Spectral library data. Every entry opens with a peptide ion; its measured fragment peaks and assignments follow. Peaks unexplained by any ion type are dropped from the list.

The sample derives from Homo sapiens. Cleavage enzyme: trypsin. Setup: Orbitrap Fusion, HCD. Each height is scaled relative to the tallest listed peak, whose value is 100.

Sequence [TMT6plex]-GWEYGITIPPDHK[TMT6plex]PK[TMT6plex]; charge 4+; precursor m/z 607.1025
136.075 33 imm Y
187.143 8 int(IT-CO)
197.129 6 int(IT-H2O)
215.139 6 int(IT)
230.170 28 tag ion
310.140 5 int(PPD)
376.275 7 y1
393.912 8 y6^3+
415.796 8 y3^2+
426.263 33 y7^3+
473.330 47 y2
484.325 47 y4^2+
541.840 12 y5^2+
574.319 6 a3
590.365 43 y6^2+
602.312 38 b3
629.884 6 y7-H2O^2+
638.891 100 y7^2+
737.378 5 a4
765.376 19 b4
804.459 9 int(PPDHK[TMT6plex])
822.397 69 b5
935.480 20 b6
1018.518 25 b7-H2O
1036.525 21 b7
P(correct): 0.99

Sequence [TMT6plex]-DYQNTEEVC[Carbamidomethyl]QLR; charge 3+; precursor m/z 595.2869
133.043 23 imm C(cam)
136.075 16 imm Y
158.092 13 y1-NH3
175.118 58 y1
230.170 29 tag ion
231.097 11 int(TE)
288.202 20 y2
289.096 24 int(C[Carbamidomethyl]Q)
345.196 60 b1
399.232 11 y3-NH3
416.260 22 y3
480.264 27 a2
508.259 87 b2
559.265 14 y4-NH3
576.291 84 y4
608.323 23 a3
636.317 100 b3
675.359 59 y5
722.369 14 a4
750.361 51 b4
786.397 15 y6-H2O
804.401 71 y6
833.402 11 b5-H2O
851.408 10 b5
915.434 13 y7-H2O
933.444 38 y7
980.448 10 b6
1034.483 9 y8
P(correct): 0.99

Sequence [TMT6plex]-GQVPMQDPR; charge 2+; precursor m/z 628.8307
158.092 3 y1-NH3
175.118 30 y1
201.105 2 int(PM-CO)
229.099 1 int(PM)
230.170 20 tag ion
254.161 3 y2-H2O
255.144 10 y2-NH3
272.171 100 y2
287.190 4 b1
357.157 1 int(PMQ)
387.253 7 a2
415.249 30 b2
472.183 5 int(PMQD)
486.323 16 a3
514.317 21 b3
714.415 1 a5
742.414 3 b5
870.464 2 b6
985.498 13 b7
P(correct): 0.90

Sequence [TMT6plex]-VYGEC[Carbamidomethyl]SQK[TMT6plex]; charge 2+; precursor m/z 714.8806
136.075 4 imm Y
230.169 100 tag ion
301.243 22 a1
329.238 25 b1
358.266 5 y1-H2O
376.275 21 y1
487.303 4 y2-NH3
492.302 8 b2
504.336 5 y2
591.365 8 y3
678.358 11 b4
751.398 11 y4
880.438 4 y5
925.428 4 b6
937.456 9 y6
1100.522 22 y7
P(correct): 0.99